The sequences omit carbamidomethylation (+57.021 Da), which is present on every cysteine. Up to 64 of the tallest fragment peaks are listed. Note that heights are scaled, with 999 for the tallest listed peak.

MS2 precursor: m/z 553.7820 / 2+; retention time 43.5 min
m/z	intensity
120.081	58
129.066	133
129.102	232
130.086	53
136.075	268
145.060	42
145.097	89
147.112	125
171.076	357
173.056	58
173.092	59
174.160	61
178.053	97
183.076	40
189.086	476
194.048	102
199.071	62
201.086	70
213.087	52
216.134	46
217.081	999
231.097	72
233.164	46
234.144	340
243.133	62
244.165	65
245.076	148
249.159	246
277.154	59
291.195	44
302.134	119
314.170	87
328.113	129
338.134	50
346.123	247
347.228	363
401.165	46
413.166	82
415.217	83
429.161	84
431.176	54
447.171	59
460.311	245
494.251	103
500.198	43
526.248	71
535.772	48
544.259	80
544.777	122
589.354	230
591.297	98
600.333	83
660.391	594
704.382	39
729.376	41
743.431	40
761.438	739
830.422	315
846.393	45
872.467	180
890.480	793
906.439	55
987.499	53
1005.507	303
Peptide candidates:
- TDETAEILSK [0.99]
Mods: none
Calculated monoisotopic mass: 1105.5503 Da
Precursor error: -0.8 ppm
Backbone bonds with an ion: 9 of 9
Protein match: Acyl-coenzyme A oxidase (POX1-3, Q5AJD9)
Position in protein: 700-709
Observed mass: 1105.549 Da
Fragment assignments: 129.102 = y1-H2O, 130.086 = y1-NH3, 145.097 = int TA-CO, 147.112 = y1, 173.092 = int TA, 183.076 = int AE-H2O, 189.086 = a2, 199.071 = b2-H2O, 201.086 = int AE, 213.087 = int ET-H2O, 216.134 = y2-H2O, 217.081 = b2, 231.097 = int ET, 234.144 = y2, 243.133 = int EI, 245.076 = int DE, 302.134 = int ETA, 314.170 = int AEI, 328.113 = b3-H2O, 346.123 = b3, 347.228 = y3, 415.217 = int TAEI, 429.161 = b4-H2O, 431.176 = int ETAE, 447.171 = b4, 460.311 = y4, 494.251 = y9-H2O 2+, 500.198 = b5-H2O, 544.777 = parent-H2O 2+, 589.354 = y5, 660.391 = y6, 743.431 = y7-H2O, 761.438 = y7, 872.467 = y8-H2O, 890.480 = y8, 987.499 = y9-H2O, 1005.507 = y9

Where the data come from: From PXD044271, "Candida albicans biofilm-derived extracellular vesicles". Sample: Candida albicans. The sample: strain: SC5314; material: biofilm-derived extracellular vesicles; medium: RPMI 1640 with HEPES; time: 48 h biofilm growth. The peptides result from digestion with trypsin. Analysis was carried out on Q Exactive HF.